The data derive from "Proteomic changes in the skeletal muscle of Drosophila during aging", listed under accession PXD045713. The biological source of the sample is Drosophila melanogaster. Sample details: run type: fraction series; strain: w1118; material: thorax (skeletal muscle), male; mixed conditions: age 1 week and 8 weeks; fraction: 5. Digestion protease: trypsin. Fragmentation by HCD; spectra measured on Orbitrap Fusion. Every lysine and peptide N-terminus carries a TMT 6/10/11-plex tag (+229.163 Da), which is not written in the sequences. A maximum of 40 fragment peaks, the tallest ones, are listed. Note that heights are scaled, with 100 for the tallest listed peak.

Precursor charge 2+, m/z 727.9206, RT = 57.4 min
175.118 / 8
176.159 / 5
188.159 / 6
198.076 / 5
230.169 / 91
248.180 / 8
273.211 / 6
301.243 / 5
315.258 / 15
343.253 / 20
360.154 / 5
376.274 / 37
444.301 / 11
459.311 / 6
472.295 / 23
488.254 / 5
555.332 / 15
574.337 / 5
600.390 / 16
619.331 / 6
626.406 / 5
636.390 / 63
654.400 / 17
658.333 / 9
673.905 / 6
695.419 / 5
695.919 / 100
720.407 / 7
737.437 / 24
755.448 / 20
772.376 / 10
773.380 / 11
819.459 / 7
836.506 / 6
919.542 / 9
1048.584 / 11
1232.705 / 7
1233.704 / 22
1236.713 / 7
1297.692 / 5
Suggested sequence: LEM[Oxidation]VTPYK
Estimated confidence: 99%
Mods: oxidation on M3; Elemental formula: C61[13C]8H113N11[15N]2O18S; Precursor error: +0.7 ppm; Backbone bonds with an ion: 6 of 7; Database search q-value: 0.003; From protein: Ubiquinone biosynthesis protein COQ9, mitochondrial (Coq9, Q8MKN0); Protein's organism: Drosophila melanogaster; Order not shown by the fragments: P6-Y7
Marked peaks: 230.169 tag ion, 315.258 a1, 343.253 b1, 376.274 y1, 444.301 a2, 472.295 b2, 555.332 b3-CH4SO, 619.331 b3, 636.390 y3, 654.400 b4-CH4SO, 695.919 parent-CH4SO^2, 720.407 y4-NH3, 737.437 y4, 755.448 b5-CH4SO, 836.506 y5, 919.542 y6-CH4SO, 1048.584 y7-CH4SO